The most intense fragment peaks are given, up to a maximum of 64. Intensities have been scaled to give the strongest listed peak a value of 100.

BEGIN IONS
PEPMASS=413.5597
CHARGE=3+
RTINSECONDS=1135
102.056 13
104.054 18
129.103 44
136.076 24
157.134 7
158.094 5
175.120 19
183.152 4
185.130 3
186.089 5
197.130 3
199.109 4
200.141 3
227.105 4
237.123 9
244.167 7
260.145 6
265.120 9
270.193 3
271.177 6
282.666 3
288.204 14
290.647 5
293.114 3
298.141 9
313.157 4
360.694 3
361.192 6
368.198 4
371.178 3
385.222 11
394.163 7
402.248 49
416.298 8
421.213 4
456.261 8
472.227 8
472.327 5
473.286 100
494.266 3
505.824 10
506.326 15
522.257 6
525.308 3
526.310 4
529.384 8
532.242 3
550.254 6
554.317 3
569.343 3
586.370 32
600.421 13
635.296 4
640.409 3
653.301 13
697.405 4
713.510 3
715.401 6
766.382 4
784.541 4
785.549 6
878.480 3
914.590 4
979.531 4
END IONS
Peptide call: MKTYELANLR
Probability: 0.99
Alternative assignments: none
Formula: C54H91N15O16S; Calculated mass: 1237.6489 Da; Precursor error: +6.8 ppm; Share of listed intensity explained: 65%; Protein match: Elongation factor G (DEACI_2069, A0A8S0VWZ4); Position in protein: 1-10; Organism: Acididesulfobacillus acetoxydans
Annotation:
102.056,Imm-E
104.054,Imm-M
136.076,Imm-Y
157.134,internal LA-CO
158.094,y1-NH3
175.120,y1
185.130,internal LA
186.089,internal AN
237.123,internal TY-CO
260.145,b2
265.120,internal TY
270.193,y2-H2O
271.177,y2-NH3
288.204,y2
293.114,internal YE
361.192,b3
385.222,y3-NH3
394.163,internal TYE
402.248,y3
456.261,y4-NH3
473.286,y4
522.257,internal KTYE
554.317,y9^2+
569.343,y5-NH3
586.370,y5
635.296,b5-H2O
653.301,b5
697.405,y6-H2O
766.382,b6
878.480,y7
979.531,y8

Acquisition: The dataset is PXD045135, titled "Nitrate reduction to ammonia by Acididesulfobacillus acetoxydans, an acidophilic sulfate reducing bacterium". The sample under study is from Acididesulfobacillus acetoxydans. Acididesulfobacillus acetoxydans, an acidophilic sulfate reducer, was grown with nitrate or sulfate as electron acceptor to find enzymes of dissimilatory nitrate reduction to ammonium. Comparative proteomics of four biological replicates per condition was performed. Conditions of this sample: strain: DSM 29876; material: cells; medium: anoxic basal medium with glycerol and yeast extract; time: mid-exponential phase; treatment: sulfate as electron acceptor (20 mM sulfate). The protease used was trypsin. Spectra were acquired by HCD fragmentation; the instrument was Orbitrap Exploris 480.